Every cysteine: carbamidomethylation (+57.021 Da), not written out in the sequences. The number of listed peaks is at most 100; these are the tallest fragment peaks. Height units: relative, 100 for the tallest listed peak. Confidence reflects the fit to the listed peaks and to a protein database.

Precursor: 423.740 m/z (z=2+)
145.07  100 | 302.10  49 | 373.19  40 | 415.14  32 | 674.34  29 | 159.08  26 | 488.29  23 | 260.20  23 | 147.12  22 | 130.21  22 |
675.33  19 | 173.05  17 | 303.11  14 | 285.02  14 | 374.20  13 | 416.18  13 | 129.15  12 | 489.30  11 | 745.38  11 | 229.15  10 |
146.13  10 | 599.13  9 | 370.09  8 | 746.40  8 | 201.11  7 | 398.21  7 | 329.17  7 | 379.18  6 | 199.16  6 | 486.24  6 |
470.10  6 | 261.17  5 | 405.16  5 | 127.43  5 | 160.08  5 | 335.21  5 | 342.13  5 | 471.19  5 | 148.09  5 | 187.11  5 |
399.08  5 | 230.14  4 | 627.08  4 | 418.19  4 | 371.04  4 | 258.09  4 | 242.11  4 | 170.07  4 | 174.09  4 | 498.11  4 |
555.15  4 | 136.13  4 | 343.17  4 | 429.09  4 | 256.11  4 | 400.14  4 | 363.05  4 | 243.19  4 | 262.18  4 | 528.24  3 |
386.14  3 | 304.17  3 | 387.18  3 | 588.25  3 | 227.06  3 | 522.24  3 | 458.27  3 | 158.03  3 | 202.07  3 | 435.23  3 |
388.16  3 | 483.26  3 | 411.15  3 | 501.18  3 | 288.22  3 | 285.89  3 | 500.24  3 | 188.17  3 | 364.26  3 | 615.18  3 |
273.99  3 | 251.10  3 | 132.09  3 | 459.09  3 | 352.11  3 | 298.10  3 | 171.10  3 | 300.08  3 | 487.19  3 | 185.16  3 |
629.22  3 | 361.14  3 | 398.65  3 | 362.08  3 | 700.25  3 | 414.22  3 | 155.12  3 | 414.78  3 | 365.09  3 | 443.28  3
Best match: TAWDLLK (99%)
Modifications: none
Molecular formula: C40H63N9O11
Matched intensity: 42%
What each peak is:
- y1, 147.12
- y2, 260.20
- y4, 488.29
- y5, 674.34
- y6, 745.38
- b2, 173.05
- b6, 700.25
- y1-H2O, 129.15
- y2-H2O, 242.11
- b2-H2O, 155.12
- a2, 145.07
- y3 or y6²⁺, 373.19
- prec-H2O²⁺, 415.14
- imm W, 159.08

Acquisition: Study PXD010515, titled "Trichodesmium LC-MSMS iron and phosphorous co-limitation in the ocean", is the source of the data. Organism(s): Trichodesmium erythraeum IMS101. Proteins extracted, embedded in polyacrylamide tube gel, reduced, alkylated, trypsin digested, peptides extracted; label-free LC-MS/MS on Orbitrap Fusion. Recorded for this sample: strain: IMS101. Digest: trypsin. Spectra were acquired on Orbitrap Fusion. MS2 resolution: low (0.5 m/z tolerance).